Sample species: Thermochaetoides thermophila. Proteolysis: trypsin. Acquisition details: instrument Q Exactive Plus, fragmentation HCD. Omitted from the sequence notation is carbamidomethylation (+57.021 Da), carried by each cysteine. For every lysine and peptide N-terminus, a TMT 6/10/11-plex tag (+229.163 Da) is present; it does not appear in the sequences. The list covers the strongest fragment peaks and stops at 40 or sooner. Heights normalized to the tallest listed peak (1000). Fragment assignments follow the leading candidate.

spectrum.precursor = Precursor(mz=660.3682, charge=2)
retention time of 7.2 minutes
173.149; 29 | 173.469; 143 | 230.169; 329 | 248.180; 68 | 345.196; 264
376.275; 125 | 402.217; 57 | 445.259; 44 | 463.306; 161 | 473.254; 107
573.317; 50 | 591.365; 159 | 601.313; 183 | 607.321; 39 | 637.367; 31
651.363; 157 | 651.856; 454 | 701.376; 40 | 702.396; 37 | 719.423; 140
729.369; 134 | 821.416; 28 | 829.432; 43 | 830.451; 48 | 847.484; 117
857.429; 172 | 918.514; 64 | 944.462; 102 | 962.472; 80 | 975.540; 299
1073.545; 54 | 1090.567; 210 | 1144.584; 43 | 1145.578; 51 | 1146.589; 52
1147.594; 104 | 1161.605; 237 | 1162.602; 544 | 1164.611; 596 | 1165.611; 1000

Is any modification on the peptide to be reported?
No modifications to list.

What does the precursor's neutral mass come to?
1318.722 Da [(m/z − 1.00728) × 2].

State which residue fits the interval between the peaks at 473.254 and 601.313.
The residue matching the gap of 128.059 is glutamine (Q), residue mass 128.059.

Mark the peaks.
- 230.169: tag ion
- 345.196: b1
- 376.275: y1
- 402.217: b2
- 445.259: a3
- 463.306: y2
- 473.254: b3
- 573.317: a4
- 591.365: y3
- 601.313: b4
- 651.363: p-H2O 2+
- 651.856: p-NH3 2+
- 701.376: a5
- 702.396: y4-NH3
- 719.423: y4
- 729.369: b5
- 829.432: a6
- 830.451: y5-NH3
- 847.484: y5
- 857.429: b6
- 918.514: y6
- 944.462: b7
- 975.540: y7

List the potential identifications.
DGAQQQSK
Estimated probability: 0.99